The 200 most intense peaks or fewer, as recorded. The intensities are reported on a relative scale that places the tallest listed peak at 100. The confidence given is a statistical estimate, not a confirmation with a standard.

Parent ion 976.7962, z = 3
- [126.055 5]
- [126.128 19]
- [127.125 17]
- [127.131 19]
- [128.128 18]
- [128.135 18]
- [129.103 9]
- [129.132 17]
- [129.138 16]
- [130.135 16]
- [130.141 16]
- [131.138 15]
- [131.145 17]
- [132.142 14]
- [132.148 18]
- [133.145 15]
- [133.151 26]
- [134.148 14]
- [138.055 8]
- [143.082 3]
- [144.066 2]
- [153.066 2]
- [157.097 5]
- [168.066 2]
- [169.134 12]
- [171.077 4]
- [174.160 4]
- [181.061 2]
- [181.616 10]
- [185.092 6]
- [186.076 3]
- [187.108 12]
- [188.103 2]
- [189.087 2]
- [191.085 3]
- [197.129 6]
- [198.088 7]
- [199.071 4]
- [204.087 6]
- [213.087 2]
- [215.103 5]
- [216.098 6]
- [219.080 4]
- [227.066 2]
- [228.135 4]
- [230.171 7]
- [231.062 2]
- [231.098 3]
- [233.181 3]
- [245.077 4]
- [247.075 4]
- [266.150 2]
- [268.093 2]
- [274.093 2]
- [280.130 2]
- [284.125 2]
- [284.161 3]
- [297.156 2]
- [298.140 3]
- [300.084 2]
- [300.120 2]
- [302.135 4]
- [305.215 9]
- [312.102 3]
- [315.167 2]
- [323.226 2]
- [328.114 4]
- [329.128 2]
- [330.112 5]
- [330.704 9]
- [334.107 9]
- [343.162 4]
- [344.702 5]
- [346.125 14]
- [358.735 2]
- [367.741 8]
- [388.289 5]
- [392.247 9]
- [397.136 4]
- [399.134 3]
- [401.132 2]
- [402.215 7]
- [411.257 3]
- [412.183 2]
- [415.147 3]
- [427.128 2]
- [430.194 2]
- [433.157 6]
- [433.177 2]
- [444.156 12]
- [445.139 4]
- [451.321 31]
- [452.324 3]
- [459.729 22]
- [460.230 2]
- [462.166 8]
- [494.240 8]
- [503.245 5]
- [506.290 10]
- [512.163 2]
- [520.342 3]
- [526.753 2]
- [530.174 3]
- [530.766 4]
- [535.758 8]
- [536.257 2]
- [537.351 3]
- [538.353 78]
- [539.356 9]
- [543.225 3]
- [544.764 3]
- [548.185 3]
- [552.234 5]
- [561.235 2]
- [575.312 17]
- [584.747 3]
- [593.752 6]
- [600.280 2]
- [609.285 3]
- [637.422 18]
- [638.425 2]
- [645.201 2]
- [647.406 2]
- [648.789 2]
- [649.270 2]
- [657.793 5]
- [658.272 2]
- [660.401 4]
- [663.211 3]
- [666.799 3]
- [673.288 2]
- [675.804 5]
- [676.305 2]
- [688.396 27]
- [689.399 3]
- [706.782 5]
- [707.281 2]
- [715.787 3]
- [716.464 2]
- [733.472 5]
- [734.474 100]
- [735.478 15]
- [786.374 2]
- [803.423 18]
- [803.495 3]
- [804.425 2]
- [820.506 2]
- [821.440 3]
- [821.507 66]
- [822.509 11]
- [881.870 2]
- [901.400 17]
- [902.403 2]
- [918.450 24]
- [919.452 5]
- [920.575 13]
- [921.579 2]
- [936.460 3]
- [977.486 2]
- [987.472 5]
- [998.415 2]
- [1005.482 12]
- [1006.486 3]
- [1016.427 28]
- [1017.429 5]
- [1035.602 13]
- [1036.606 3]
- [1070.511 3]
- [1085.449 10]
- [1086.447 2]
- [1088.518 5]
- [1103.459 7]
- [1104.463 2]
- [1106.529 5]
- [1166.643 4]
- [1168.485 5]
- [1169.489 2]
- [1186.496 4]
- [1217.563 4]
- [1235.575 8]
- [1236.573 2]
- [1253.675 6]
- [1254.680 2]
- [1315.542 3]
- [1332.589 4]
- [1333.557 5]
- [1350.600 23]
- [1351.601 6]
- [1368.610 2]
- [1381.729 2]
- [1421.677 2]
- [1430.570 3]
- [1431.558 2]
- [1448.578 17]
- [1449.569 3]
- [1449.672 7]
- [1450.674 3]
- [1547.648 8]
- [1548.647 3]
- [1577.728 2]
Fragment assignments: 126.128 = reporter, 127.125 = reporter, 127.131 = reporter, 128.128 = reporter, 128.135 = reporter, 129.132 = reporter, 129.138 = reporter, 130.135 = reporter, 130.141 = reporter, 131.138 = reporter, 131.145 = reporter, 132.142 = reporter, 132.148 = reporter, 133.145 = reporter, 133.151 = reporter, 134.148 = reporter, 157.097 = int. SP-CO, 169.134 = int. PV-CO, 171.077 = int. ST-H2O, 185.092 = int. SP, 187.108 = int. VS, 188.103 = int. QS-CO, 189.087 = int. ST, 191.085 = int. SM-CO, 197.129 = int. PV, 198.088 = int. QS-H2O, 213.087 = int. TE-H2O, 215.103 = int. DV, 216.098 = int. QS, 219.080 = int. SM, 227.066 = int. ED-H2O, 228.135 = int. VQ, 231.062 = int. DD, 231.098 = int. TE, 245.077 = int. ED, 247.075 = int. MD, 266.150 = int. VSP-H2O, 284.125 = int. DVS-H2O, 284.161 = int. VSP, 297.156 = int. VQS-H2O, 302.135 = int. DVS, 305.215 = intact tag, 315.167 = int. VQS, 328.114 = int. TED-H2O, 334.107 = int. SMD, 343.162 = int. DVQ, 346.125 = int. TED, 358.735 = y4-H2O++, 367.741 = y4++, 392.247 = b1, 411.257 = y5++, 430.194 = int. DVQS, 433.157 = int. DSTE, 433.177 = int. SMDV, 451.321 = y1, 452.324 = y1 M+1, 462.166 = int. QSMD, 506.290 = b2, 520.342 = y2-H2O, 538.353 = y2, 539.356 = y2 M+1, 575.312 = b3-H3PO4, 637.422 = y3, 638.425 = y3 M+1, 673.288 = b3, 688.396 = b4-H3PO4, 689.399 = b4-H3PO4 M+1, 716.464 = y4-H2O, 734.474 = y4, 735.478 = y4 M+1, 786.374 = b4, 803.423 = b5-H3PO4, 803.495 = y5-H2O, 804.425 = b5-H3PO4 M+1, 821.507 = y5, 822.509 = y5 M+1, 901.400 = b5, 902.403 = b5 M+1, 918.450 = b6-H3PO4, 919.452 = b6-H3PO4 M+1, 920.575 = y6, 921.579 = y6 M+1, 998.415 = b6-H2O, 1005.482 = b7-H3PO4, 1006.486 = b7-H3PO4 M+1, 1016.427 = b6, 1017.429 = b6 M+1, 1035.602 = y7, 1036.606 = y7 M+1, 1085.449 = b7-H2O, 1086.447 = b7-H2O M+1, 1103.459 = b7, 1104.463 = b7 M+1, 1106.529 = b8-H3PO4, 1166.643 = y8, 1186.496 = b8-H2O, 1235.575 = b9-H3PO4, 1236.573 = b9-H3PO4 M+1, 1253.675 = y9, 1254.680 = y9 M+1, 1315.542 = b9-H2O, 1333.557 = b9, 1350.600 = b10-H3PO4, 1351.601 = b10-H3PO4 M+1, 1381.729 = y10, 1430.570 = b10-H2O, 1448.578 = b10, 1449.569 = b10 M+1, 1449.672 = b11-H3PO4, 1450.674 = b11-H3PO4 M+1, 1547.648 = b11, 1548.647 = b11 M+1, 1577.728 = b12-H3PO4
Likeliest peptide: [TMTpro]-SNS[Phospho]LDDSTEDVQSMDVSPVSK[TMTpro] (prob. 0.99)
Molecular formula: C105[13C]14H197N26[15N]4O50PS
Theoretical neutral mass: 2927.3604 Da
Error: +2.2 ppm
Protein match: MAP7 domain-containing protein 2 (Map7d2, A2AG50)
Location: 683-703
Species: Mus musculus
Order taken from the database: T8-E9

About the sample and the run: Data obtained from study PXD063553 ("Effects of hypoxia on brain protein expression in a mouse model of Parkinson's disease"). The sample material stems from Mus musculus. enzyme=trypsin. How were the ions fragmented? By HCD.